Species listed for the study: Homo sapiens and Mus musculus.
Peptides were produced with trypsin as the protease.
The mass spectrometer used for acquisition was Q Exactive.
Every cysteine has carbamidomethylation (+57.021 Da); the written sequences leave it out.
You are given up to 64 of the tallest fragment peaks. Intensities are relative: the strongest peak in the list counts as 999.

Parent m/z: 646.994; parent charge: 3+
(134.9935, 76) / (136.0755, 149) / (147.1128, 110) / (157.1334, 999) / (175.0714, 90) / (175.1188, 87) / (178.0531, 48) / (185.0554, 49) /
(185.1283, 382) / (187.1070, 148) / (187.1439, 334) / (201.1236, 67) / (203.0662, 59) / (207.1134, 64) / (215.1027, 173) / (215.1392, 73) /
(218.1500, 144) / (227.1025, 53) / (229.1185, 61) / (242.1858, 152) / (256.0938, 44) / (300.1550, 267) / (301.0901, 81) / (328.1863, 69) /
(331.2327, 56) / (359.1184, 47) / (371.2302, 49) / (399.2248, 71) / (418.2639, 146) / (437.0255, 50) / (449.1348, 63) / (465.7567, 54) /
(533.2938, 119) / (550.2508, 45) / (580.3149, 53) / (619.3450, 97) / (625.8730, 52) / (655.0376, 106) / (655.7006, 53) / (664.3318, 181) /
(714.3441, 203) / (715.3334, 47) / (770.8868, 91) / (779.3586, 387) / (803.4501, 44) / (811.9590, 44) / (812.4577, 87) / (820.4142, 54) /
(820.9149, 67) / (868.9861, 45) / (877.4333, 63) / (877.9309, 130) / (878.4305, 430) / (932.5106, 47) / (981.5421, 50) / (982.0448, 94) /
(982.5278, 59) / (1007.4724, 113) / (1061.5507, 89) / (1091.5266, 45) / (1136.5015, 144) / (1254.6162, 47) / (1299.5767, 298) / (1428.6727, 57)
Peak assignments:
mz,ion
136.0755,imm(Y)
147.1128,y1
157.1334,a2
175.0714,int. DS-CO
185.0554,int. DS-H2O
185.1283,b2
187.1070,int. DV-CO
201.1236,y2-NH3
203.0662,int. DS
215.1027,int. DV
218.1500,y2
229.1185,int. LD
242.1858,int. LK
300.1550,b3
328.1863,int. LDV
331.2327,y3
371.2302,a4
399.2248,b4
418.2639,y4
449.1348,int. DMDS
533.2938,y5
550.2508,int. KYEE
664.3318,y6
714.3441,y12++
770.8868,y13++
779.3586,y7
820.4142,y14++
820.9149,y14++ M+1
877.9309,y15++
878.4305,y8
932.5106,b8
1007.4724,y9
1061.5507,b9
1136.5015,y10
1299.5767,y11
ID: ALDVLKYEEVDMDSLAK (almost certain, 99%)
Modifications: none | Elemental formula: C85H139N19O30S | Bond coverage: 15 of 16 | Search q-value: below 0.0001 | Source protein: 5-taurinomethyluridine-[tRNA] synthase subunit MTO1, mitochondrial (MTO1, Q9Y2Z2) | Protein positions: 572-588 | Precursor neutral mass: 1937.960 Da | Stretches of unproven order: A1-L2